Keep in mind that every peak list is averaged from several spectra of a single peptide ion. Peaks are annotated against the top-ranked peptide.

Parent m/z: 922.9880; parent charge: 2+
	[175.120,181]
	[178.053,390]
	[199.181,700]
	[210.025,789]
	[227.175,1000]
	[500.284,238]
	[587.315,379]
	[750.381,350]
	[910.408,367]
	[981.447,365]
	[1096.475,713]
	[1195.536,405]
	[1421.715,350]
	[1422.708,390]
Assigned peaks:
175.120,y1 +R
500.284,y4 +PVE
587.315,y5 +S
750.381,y6 +Y
910.408,y7 +C[+57.0215]
981.447,y8 +A
1096.475,y9 +D
1195.536,y10 +V
1421.715,y12 +LL
199.181,int. LL-28
227.175,int. LL
1422.708,y12+i
Sequences that fit:
#1 PIGRLLVDAC[+57.0215]YSPVER (confidence 99%)
Mods: carbamidomethylation on C10
Calculated mass: 1843.9615 Da
Cleavages seen: 9 of 15
From protein: DNA-directed RNA polymerase subunit alpha (rpoA, P0A7Z4)
Residues: 167-182
Species: Escherichia coli

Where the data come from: Species of origin: Escherichia coli. MS2 fragmentation method: HCD.